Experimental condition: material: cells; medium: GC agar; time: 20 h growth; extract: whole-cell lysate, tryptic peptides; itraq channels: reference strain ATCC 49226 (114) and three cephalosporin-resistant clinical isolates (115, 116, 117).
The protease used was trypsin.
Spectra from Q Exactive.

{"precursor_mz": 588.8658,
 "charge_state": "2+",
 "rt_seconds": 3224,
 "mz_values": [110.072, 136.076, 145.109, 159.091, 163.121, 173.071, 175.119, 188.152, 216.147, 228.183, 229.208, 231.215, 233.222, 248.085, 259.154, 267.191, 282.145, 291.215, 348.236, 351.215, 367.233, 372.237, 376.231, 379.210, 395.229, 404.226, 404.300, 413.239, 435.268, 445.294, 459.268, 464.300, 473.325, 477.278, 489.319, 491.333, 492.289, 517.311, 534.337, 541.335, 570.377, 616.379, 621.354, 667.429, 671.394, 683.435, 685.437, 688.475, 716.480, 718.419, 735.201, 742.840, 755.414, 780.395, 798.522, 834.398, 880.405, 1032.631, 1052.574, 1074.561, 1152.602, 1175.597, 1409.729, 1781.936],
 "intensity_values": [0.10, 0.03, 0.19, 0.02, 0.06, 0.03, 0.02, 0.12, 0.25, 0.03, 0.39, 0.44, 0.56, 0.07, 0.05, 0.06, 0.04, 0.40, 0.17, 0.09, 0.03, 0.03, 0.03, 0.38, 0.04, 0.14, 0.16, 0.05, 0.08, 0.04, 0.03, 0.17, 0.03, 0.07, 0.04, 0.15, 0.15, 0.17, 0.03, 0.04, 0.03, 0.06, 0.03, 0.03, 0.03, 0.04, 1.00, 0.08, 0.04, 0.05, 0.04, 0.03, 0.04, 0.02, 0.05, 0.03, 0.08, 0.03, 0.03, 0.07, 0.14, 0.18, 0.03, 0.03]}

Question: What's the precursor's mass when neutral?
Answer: Neutral mass: 1175.717 Da; formula: (m/z − 1.00728) × 2.

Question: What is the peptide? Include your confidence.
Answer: (+144.10)-AYLPPSLK(+144.10) [almost certain]

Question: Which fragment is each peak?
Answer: 291.215 [y(1)]; 404.300 [y(2)]; 491.333 [y(3)]; 685.437 [y(5)]; 798.522 [y(6)]; 216.147 [b(1)]; 379.210 [b(2)]; 492.289 [b(3)]; 473.325 [y(3)-H2O]; 570.377 [y(4)-H2O]; 667.429 [y(5)-H2O]; 188.152 [a(1)]; 351.215 [a(2)]; 464.300 [a(3)]; 282.145 [int. PPS]; 395.229 [int. LPPS]; 136.076 [Y immonium]; 145.109 [tag ion]

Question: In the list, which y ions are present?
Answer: y1, y2, y3, y5 and y6.

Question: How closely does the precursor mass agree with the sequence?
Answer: Error +1.1 ppm vs. calculated m/z 588.8652.

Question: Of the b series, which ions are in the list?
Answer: b1, b2 and b3.

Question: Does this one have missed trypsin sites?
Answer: The peptide contains none.